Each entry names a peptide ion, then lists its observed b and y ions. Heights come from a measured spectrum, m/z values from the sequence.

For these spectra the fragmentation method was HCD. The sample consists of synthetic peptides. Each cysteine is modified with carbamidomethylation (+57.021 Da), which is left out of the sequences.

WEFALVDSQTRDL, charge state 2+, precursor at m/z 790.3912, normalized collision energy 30
247.1288,1% (y2)
316.1292,98% (b2)
403.2299,7% (y3)
463.1976,36% (b3)
504.2776,13% (y4)
534.2347,21% (b4)
632.3362,8% (y5)
647.3188,10% (b5)
719.3682,54% (y6)
746.3872,4% (b6)
834.3952,92% (y7)
933.4636,100% (y8)
1046.5476,63% (y9)
1117.5848,50% (y10)
1264.6532,70% (y11)
1393.6958,12% (y12)

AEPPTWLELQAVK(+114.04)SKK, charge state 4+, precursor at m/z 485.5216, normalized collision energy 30
147.1128,31% (y1)
201.0870,67% (b2)
275.2078,4% (y2)
298.1397,7% (b3)
302.6925,3% (y4^2+)
339.2135,3% (y8^3+)
352.2267,10% (y5^2+)
362.2398,19% (y3)
387.7452,21% (y6^2+)
395.1925,9% (b4)
419.9224,7% (y10^3+)
451.7745,28% (y7^2+)
496.2402,10% (b5)
508.3166,75% (y8^2+)
547.9823,11% (y13^3+)
572.8379,100% (y9^2+)
580.3332,96% (y14^3+)
604.3777,42% (y4)
623.3474,3% (y15^3+)
629.3799,78% (y10^2+)
682.3195,47% (b6)
703.4461,32% (y5)
722.4196,24% (y11^2+)
772.9434,9% (y12^2+)
774.4832,68% (y6)
795.4036,5% (b7)
821.4698,23% (y13^2+)
902.5418,20% (y7)
924.4462,3% (b8)
1015.6259,10% (y8)
1144.6685,6% (y9)

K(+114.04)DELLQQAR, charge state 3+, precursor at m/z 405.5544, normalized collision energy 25
175.1190,9% (y1)
187.6110,1% (y3^2+)
246.1561,18% (y2)
251.6402,4% (y4^2+)
300.6530,1% (b4^2+)
308.1823,7% (y5^2+)
358.1721,13% (b2)
374.2146,52% (y3)
485.2536,33% (b7^2+)
487.2147,36% (b3)
502.2732,100% (y4)
600.2988,86% (b4)
615.3573,33% (y5)
713.3828,21% (b5)
728.4413,3% (y6)
841.4414,2% (b6)

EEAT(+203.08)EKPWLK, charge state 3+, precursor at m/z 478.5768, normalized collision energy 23
147.1128,69% (y1)
259.0925,43% (b2)
260.1969,24% (y2)
330.1296,12% (b3)
400.7369,6% (y6^2+)
543.3289,100% (y4)
588.3190,17% (y8^2+)
671.4239,48% (y5)
800.4665,38% (y6)

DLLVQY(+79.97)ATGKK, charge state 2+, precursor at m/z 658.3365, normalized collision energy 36
147.1128,35% (y1)
229.1183,100% (b2)
275.2078,4% (y2)
332.2292,11% (y3)
342.2024,35% (b3)
433.2769,16% (y4)
438.2048,7% (y7^2+)
441.2708,4% (b4)
487.7390,10% (y8^2+)
504.3140,14% (y5)
544.2810,5% (y9^2+)
747.3437,33% (y6)
875.4023,25% (y7)
974.4707,55% (y8)
1087.5547,14% (y9)

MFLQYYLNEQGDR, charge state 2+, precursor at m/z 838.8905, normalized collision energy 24
175.1190,7% (y1)
279.1162,65% (b2)
290.1459,5% (y2)
347.1674,12% (y3)
392.2002,22% (b3)
475.2259,14% (y4)
520.2588,20% (b4)
579.2647,4% (y9^2+)
604.2686,11% (y5)
643.2940,11% (y10^2+)
683.3221,14% (b5)
699.8361,15% (y11^2+)
718.3115,51% (y6)
773.3702,3% (y12^2+)
831.3955,51% (y7)
846.3855,9% (b6)
959.4695,6% (b7)
994.4589,81% (y8)
1157.5222,100% (y9)
1285.5808,43% (y10)
1330.6136,4% (b10)
1398.6648,16% (y11)
1502.6620,3% (b12)

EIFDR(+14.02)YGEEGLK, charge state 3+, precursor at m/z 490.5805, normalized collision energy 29
147.1128,7% (y1)
243.1339,3% (b2)
260.1969,2% (y2)
317.2183,5% (y3)
446.2609,4% (y4)
483.2562,13% (y8^2+)
540.7697,49% (y9^2+)
575.3035,3% (y5)
614.3038,100% (y10^2+)
632.3250,7% (y6)
670.8459,3% (y11^2+)
795.3883,3% (y7)

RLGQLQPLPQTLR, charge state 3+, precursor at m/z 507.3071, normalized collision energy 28
175.1190,2% (y1)
228.1399,4% (b4^2+)
270.1924,1% (b2)
284.6819,12% (b5^2+)
307.6847,17% (y5^2+)
327.2139,2% (b3)
348.7112,17% (b6^2+)
389.2507,2% (y3)
397.2376,13% (b7^2+)
412.7531,6% (y7^2+)
453.7796,2% (b8^2+)
455.2725,51% (b4)
517.3093,3% (y4)
568.3566,31% (b5)
614.3621,100% (y5)
696.4152,52% (b6)
727.4461,3% (y6)
824.4988,72% (y7)
906.5519,4% (b8)

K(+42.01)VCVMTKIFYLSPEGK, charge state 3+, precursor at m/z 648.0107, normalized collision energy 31
147.1128,22% (y1)
204.1343,39% (y2)
270.1812,45% (b2)
333.1768,5% (y3)
430.2296,100% (y4)
517.2617,59% (y5)
529.2803,23% (b4)
630.3457,51% (y6)
660.3207,16% (b5)
707.3760,17% (y12^2+)
756.9102,18% (y13^2+)
761.3685,15% (b6)
793.4091,62% (y7)
836.9255,90% (y14^2+)
886.4597,22% (y15^2+)
889.4634,17% (b7)
898.4597,25% (b15^2+)
940.4775,83% (y8)
1002.5475,16% (b8)
1053.5615,45% (y9)
1181.6565,14% (y10)
1282.7042,16% (y11)
1413.7446,16% (y12)

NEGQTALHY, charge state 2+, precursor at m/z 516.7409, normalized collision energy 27
182.0812,6% (y1)
244.0928,46% (b2)
301.1143,7% (b3)
319.1401,37% (y2)
426.2039,2% (b8^2+)
429.1729,3% (b4)
432.2242,12% (y3)
503.2613,16% (y4)
530.2205,2% (b5)
604.3090,30% (y5)
714.3417,3% (b7)
732.3675,9% (y6)
789.3890,100% (y7)
918.4316,5% (y8)

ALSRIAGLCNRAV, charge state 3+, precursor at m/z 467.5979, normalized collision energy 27
118.0863,4% (y1)
185.1284,8% (b2)
189.1234,2% (y2)
310.1527,5% (y5^2+)
335.2057,2% (b7^2+)
345.2245,2% (y3)
366.6947,2% (y6^2+)
428.2616,3% (b4)
459.2674,12% (y4)
541.3456,2% (b5)
565.3166,3% (y10^2+)
606.8351,3% (b11^2+)
608.8326,100% (y11^2+)
612.3828,4% (b6)
619.2980,28% (y5)
642.3537,5% (b12^2+)
665.3746,16% (y12^2+)
669.4042,20% (b7)
732.3821,2% (y6)
782.4883,6% (b8)
789.4036,6% (y7)

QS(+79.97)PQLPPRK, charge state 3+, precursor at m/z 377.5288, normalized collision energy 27
147.1128,9% (y1)
249.1634,56% (y4^2+)
296.0642,3% (b2)
303.2139,4% (y2)
305.7054,8% (y5^2+)
393.1170,8% (b3)
400.2667,52% (y3)
418.2610,10% (y7^2+)
497.3195,100% (y4)
521.1755,15% (b4)
610.4035,10% (y5)
738.4621,3% (y6)